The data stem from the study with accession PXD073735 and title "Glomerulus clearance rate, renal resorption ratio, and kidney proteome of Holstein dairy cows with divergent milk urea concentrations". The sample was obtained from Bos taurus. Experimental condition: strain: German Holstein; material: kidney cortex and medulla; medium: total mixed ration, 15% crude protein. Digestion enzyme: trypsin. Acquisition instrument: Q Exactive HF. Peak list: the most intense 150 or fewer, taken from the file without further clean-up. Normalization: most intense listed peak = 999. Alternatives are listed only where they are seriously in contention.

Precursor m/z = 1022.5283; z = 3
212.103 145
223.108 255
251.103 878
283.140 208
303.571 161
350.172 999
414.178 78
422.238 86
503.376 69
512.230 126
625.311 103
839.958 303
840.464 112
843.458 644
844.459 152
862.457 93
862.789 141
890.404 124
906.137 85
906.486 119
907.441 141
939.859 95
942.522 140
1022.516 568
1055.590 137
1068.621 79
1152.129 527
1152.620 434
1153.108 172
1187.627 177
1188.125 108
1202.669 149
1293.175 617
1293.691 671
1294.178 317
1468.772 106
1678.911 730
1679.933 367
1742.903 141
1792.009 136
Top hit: SYVMPNAPVDEAIPLEHFLVPIESIER
Probability correct: 0.90
Other possibilities: -
Calculated mass: 3064.5580 Da; Error: +1.7 ppm; Explained intensity: 70%; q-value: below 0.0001; Organism: Bos taurus
Peak labels:
212.103 → internal PN
223.108 → a2
251.103 → b2
283.140 → internal PNA
350.172 → b3
414.178 → internal EHF
422.238 → y7++
512.230 → internal PVDEA
839.958 → y14++
840.464 → y14++ isotope
843.458 → y7
844.459 → y7 isotope
906.137 → y24+++
942.522 → y8
1022.516 → precursor+++
1055.590 → y9
1152.129 → y20++
1187.627 → y21++
1188.125 → y21++ isotope
1202.669 → y10
1293.175 → y23++
1468.772 → y12
1678.911 → y14
1792.009 → y15